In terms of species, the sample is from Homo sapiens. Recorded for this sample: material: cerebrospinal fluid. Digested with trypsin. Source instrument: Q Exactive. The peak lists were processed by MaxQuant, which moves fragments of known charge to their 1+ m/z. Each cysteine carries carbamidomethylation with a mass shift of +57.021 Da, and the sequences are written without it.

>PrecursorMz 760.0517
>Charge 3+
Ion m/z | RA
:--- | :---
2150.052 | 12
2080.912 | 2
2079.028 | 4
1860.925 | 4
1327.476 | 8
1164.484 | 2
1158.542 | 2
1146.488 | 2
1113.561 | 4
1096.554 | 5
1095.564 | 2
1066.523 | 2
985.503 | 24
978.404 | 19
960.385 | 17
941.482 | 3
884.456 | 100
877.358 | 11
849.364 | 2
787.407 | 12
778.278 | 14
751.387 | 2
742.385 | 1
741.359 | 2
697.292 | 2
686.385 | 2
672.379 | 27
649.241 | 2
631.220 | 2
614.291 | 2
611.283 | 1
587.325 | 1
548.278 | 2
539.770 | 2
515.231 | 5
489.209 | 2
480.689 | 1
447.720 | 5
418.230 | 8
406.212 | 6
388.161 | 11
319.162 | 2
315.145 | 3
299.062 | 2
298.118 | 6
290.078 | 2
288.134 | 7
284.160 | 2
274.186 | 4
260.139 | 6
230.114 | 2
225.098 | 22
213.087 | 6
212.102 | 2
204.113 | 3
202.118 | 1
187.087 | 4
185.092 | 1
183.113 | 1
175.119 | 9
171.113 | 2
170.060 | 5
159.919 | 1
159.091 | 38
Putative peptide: KAEEEHLGILGPQLHADVGDK, carrying a sodium ion in place of a proton (+21.982 Da) at an undetermined site - tentative
Measured neutral mass: 2277.133 Da
Peak assignments: {"b_2-NH3": 183.113, "y_3": 319.162, "y_4": 418.230, "b_8++": 447.720, "b_20++": 1066.523, "b_17": 1860.925, "y_19": 2079.028, "y_20": 2150.052}